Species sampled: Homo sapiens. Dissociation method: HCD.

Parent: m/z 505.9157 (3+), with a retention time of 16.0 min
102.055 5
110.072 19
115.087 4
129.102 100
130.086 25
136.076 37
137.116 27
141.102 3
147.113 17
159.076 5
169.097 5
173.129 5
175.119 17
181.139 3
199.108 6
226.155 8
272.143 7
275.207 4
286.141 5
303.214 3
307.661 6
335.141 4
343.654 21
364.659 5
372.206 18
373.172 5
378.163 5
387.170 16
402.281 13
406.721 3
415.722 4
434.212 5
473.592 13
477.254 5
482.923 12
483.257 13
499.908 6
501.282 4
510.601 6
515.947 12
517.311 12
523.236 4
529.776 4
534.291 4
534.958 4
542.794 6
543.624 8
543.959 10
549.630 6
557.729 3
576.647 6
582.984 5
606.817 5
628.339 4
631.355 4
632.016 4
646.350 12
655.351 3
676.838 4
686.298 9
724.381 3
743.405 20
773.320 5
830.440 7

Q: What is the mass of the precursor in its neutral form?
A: 1514.725 Da. Working: subtract the proton mass 1.00728 from the m/z, then multiply by 3.

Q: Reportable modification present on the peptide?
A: None to report.

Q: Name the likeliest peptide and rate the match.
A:
- YNRHDSPEDVKR	confident

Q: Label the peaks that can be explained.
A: 102.055 -> imm. E, 110.072 -> imm. H, 136.076 -> imm. Y, 175.119 -> y1, 286.141 -> b4++, 303.214 -> y2, 335.141 -> b5-NH3++, 343.654 -> b5++, 372.206 -> y6++, 378.163 -> b6-H2O++, 387.170 -> b6++, 402.281 -> y3, 406.721 -> y7-H2O++, 415.722 -> y7++, 434.212 -> b3, 499.908 -> precursor-H2O+++, 517.311 -> y4, 523.236 -> NRHD internal, 557.729 -> b9++, 628.339 -> y5-H2O, 646.350 -> y5, 676.838 -> y11++, 686.298 -> b5, 743.405 -> y6, 830.440 -> y7

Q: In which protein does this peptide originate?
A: Stress-induced-phosphoprotein 1 (STIP1, P31948), residues 476 to 487.

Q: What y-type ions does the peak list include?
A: y1, y2, y3, y4, y5, y6, y7 and y11.